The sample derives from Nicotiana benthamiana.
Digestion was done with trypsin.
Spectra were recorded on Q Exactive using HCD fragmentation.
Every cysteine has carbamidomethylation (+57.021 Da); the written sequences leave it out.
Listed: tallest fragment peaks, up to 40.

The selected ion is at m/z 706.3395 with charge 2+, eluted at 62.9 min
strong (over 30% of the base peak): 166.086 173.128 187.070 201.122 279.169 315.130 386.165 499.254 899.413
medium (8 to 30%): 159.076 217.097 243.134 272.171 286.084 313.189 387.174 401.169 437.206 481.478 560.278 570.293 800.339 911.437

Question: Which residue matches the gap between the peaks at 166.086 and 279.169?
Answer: The gap amounts to 113.083; the matching residue is leucine or isoleucine (L/I) at residue mass 113.084.

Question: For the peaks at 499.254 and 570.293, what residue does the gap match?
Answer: The interval measures 71.039 and matches alanine (A), residue mass 71.037.

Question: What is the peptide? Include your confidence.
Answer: DAQAIADDVFSLF (99%)

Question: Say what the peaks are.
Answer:
b_4	386.17
internal-SL	201.12
b_5	499.25
internal-SL-CO	173.13
y_1	166.09
b_3	315.13
b_2	187.07
b_9	899.41
y_2	279.17
b_8	800.34
b_6	570.29
internal-ADDV	401.17
internal-QAI	313.19
a_2	159.08

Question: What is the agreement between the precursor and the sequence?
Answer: The error is -1.6 ppm, given a calculated m/z of 706.3406.

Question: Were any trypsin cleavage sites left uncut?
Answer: None present.

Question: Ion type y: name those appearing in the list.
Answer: y1 and y2.